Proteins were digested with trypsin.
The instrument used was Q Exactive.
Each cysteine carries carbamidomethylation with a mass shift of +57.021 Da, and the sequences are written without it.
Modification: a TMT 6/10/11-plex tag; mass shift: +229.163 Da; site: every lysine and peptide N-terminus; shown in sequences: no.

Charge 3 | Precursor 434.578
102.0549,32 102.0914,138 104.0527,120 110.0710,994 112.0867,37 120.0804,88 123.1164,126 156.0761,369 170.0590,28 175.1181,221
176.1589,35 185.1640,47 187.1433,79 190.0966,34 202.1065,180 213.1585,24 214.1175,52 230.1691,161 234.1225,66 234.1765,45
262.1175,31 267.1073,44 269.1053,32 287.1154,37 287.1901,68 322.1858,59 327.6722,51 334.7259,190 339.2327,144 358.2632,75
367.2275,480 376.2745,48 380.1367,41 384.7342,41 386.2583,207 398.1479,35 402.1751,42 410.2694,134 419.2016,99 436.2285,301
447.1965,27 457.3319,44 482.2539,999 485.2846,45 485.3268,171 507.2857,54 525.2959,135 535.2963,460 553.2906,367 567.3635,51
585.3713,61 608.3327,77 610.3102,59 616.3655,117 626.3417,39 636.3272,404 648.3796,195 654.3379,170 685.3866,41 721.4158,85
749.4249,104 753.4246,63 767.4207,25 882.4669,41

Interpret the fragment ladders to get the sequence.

Precursor neutral mass is 1300.712 Da (m/z 434.578, charge state 3+).

y series, reading in from the C-terminus, initial value water plus a proton (19.018):
y1 175.1181: +156.1003 = R
y2 322.1858: +147.0677 = F
y3 436.2285: +114.0427 = N
y4 535.2963: +99.0678 = V
y5 648.3796: +113.0833 = L/I
y6 749.4249: +101.0453 = T
Between the last y ion and the whole peptide (MH+): 552.29 = a mass that would fit H + W, after taking off the terminal +229.16

b ions in order from the N-terminus, measured from a proton (1.007):
b1 367.2275: +366.2202 = H with the terminal +229.16
b2 482.2539: +115.0264 = D
b3 553.2906: +71.0367 = A
b4 654.3379: +101.0473 = T
b5 767.4207: +113.0828 = L/I

Sequence matched: HDATLVNFR (theoretical mass 1300.709 Da). Telling L from I takes more than these masses.

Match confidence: confident, 99%
Peak assignments: 175.1181 = y1, 322.1858 = y2, 436.2285 = y3, 535.2963 = y4, 648.3796 = y5, 749.4249 = y6, 367.2275 = b1, 482.2539 = b2, 553.2906 = b3, 654.3379 = b4, 327.6722 = b4(2+), 767.4207 = b5, 419.2016 = y3-NH3, 636.3272 = b4-H2O, 339.2327 = a1, 525.2959 = a3, 626.3417 = a4, 185.1640 = internal-LV-CO, 213.1585 = internal-LV, 214.1175 = internal-VN, 234.1225 = internal-NF-CO, 262.1175 = internal-NF, 110.0710 = imm. H, 112.0867 = imm. R-NH3, 120.0804 = imm. F, 230.1691 = tag ion